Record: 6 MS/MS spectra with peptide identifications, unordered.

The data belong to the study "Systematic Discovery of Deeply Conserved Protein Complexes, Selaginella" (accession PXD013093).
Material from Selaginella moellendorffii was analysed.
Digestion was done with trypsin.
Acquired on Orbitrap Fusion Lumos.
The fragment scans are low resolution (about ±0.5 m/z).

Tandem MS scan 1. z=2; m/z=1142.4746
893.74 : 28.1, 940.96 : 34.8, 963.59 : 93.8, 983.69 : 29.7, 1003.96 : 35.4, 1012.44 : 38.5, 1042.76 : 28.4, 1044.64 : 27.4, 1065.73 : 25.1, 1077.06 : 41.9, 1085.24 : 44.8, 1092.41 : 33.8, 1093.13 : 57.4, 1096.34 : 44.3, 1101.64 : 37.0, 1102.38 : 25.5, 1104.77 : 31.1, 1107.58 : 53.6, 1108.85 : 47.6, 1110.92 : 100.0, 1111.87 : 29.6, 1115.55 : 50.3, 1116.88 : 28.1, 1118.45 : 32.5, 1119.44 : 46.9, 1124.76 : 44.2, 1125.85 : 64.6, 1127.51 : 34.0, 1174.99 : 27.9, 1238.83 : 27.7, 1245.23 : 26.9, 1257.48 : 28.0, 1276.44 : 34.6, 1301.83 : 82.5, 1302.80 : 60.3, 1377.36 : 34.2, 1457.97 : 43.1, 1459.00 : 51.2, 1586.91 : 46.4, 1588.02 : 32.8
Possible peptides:
- YDYGAGAEGVWM(ox)YM(ox)YSGGFK 90%
Modified residues: oxidation on M12 and oxidation on M14
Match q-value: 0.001
Taxon: Selaginella moellendorffii
Order taken from the database: Y1-G4, A5-A7, G9-V10, M12-K20
Ions assigned: 893.74 y(16)++; 983.69 b(10)+; 1115.55 y(9)+; 1301.83 y(10)+; 1302.80 y(10)+ M+1; 1457.97 y(12)+; 1586.91 y(13)+; 1588.02 y(13)+ M+1

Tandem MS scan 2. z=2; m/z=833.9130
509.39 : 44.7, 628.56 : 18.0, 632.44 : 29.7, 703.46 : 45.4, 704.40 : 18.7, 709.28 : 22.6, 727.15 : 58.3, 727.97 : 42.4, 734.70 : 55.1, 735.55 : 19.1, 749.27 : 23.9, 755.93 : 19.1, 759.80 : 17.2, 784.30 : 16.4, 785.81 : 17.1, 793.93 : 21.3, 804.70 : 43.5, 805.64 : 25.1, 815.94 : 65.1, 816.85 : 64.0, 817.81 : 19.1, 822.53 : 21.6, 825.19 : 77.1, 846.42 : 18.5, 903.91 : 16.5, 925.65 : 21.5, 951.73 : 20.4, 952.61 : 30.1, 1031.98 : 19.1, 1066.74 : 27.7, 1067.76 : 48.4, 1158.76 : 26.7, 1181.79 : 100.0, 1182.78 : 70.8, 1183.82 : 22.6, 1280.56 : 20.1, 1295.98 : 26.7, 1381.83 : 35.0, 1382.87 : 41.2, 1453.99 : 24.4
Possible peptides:
- TLASLDDFTADELGAK 99%
Modified residues: none
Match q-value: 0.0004
Order taken from the database: T1-L2, S4-L5, D11-K16
Ions assigned: 632.44 y(6)+; 703.46 y(7)+; 704.40 y(7)+ M+1; 727.15 y(14)++; 804.70 y(8)+; 805.64 y(8)+ M+1; 825.19 precursor-H2O++; 951.73 y(9)+; 1066.74 y(10)+; 1181.79 y(11)+; 1182.78 y(11)+ M+1; 1381.83 y(13)+

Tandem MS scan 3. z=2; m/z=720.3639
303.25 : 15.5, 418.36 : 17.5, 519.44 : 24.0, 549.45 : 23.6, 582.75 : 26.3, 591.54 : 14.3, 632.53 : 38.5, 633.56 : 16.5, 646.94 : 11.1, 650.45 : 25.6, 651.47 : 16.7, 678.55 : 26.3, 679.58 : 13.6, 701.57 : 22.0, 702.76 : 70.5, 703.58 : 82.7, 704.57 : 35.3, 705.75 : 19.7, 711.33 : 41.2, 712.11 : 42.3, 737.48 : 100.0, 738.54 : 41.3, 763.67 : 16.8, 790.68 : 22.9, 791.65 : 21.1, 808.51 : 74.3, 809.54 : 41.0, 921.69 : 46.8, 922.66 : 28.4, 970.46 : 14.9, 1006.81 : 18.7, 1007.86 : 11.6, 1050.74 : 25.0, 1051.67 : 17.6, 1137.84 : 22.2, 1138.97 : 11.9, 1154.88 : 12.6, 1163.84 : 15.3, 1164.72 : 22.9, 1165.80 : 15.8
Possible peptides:
- YLLELASTMDQR 99%
Modified residues: none
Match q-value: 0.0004
Order taken from the database: Y1-L2, Q11-R12
Ions assigned: 303.25 y(2)+; 418.36 y(3)+; 519.44 b(4)+; 549.45 y(4)+; 582.75 y(10)++; 632.53 b(5)+; 633.56 b(5)+ M+1; 650.45 y(5)+; 703.58 b(6)+; 704.57 b(6)+ M+1; 711.33 precursor-H2O++; 737.48 y(6)+; 738.54 y(6)+ M+1; 790.68 b(7)+; 808.51 y(7)+; 809.54 y(7)+ M+1; 921.69 y(8)+; 922.66 y(8)+ M+1; 1050.74 y(9)+; 1051.67 y(9)+ M+1; 1137.84 b(10)+; 1138.97 b(10)+ M+1; 1163.84 y(10)+

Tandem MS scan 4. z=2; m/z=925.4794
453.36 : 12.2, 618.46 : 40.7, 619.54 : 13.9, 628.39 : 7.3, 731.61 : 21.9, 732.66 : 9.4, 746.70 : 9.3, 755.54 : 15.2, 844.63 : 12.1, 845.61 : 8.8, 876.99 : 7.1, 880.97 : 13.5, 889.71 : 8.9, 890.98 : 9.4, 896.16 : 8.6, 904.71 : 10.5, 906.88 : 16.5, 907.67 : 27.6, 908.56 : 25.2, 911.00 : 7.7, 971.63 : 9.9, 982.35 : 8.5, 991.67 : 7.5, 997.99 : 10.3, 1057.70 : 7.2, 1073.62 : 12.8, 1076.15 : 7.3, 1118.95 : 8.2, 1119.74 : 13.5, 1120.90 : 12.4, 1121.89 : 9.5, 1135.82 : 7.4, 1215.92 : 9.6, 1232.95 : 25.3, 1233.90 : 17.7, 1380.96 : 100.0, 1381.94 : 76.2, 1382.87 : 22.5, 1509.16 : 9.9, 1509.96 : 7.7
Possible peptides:
- AGNVQPYEFILPSTWK 99%
Modified residues: none
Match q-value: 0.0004
Order taken from the database: A1-V4, P6-E8, P12-K16
Ions assigned: 453.36 b(5)-NH3+; 618.46 y(5)+; 619.54 y(5)+ M+1; 731.61 y(6)+; 732.66 y(6)+ M+1; 844.63 y(7)+; 991.67 y(8)+; 1119.74 b(10)+; 1215.92 b(11)-NH3+; 1232.95 b(11)+; 1233.90 b(11)+ M+1; 1380.96 y(11)+; 1381.94 y(11)+ M+1; 1509.16 y(12)+; 1509.96 y(12)+ M+1

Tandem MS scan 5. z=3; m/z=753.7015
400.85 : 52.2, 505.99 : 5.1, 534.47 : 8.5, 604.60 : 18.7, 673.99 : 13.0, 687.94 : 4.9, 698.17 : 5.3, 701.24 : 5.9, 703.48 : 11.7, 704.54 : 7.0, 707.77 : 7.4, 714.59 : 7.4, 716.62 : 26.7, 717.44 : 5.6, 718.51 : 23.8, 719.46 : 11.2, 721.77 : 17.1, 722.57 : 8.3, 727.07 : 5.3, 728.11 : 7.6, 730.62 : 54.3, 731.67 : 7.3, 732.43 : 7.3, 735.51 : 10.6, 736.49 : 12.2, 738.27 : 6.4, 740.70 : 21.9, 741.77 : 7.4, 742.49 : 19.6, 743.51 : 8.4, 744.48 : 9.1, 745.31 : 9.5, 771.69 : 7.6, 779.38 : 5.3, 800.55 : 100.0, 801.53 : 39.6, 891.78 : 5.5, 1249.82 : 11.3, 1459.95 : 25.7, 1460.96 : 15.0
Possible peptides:
- LVDLNYSGQDSGPIPPDSTQR 90%
Modified residues: none
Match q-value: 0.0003
Order taken from the database: L1-Y6, G8-S11, P16-R21
Ions assigned: 400.85 y(7)++; 505.99 y(9)++; 534.47 y(10)++; 673.99 b(13)++; 703.48 y(6)+; 704.54 y(6)+ M+1; 718.51 b(6)+; 719.46 b(6)+ M+1; 721.77 b(14)-H2O++; 728.11 y(14)++; 730.62 b(14)++; 771.69 y(15)++; 800.55 y(7)+; 801.53 y(7)+ M+1; 1249.82 b(12)+; 1459.95 b(14)+; 1460.96 b(14)+ M+1

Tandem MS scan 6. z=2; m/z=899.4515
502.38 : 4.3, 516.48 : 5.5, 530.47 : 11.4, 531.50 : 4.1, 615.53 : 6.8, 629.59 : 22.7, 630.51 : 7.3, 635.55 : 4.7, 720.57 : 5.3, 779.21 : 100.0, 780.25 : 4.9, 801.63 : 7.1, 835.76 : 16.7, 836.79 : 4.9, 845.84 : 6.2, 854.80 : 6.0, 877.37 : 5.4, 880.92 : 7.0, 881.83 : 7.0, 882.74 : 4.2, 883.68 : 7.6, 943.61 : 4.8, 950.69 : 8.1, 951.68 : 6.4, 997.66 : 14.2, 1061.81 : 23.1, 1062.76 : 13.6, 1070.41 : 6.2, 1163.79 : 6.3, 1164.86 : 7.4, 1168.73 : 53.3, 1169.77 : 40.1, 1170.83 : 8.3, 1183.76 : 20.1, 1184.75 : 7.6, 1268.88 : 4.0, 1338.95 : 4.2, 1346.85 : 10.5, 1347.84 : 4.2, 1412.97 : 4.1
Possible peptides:
- GALPLYWNYNYGPAAK 99%
Modified residues: none
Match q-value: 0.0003
Order taken from the database: G1-A2, P4-L5, N10-G12, P13-K16
Ions assigned: 615.53 b(6)+; 720.57 y(7)+; 779.21 y(13)++; 801.63 b(7)+; 835.76 y(14)++; 883.68 y(8)+; 997.66 y(9)+; 1061.81 b(9)-NH3+; 1062.76 b(9)-NH3+ M+1; 1183.76 y(10)+; 1184.75 y(10)+ M+1; 1346.85 y(11)+; 1347.84 y(11)+ M+1; 1412.97 b(12)+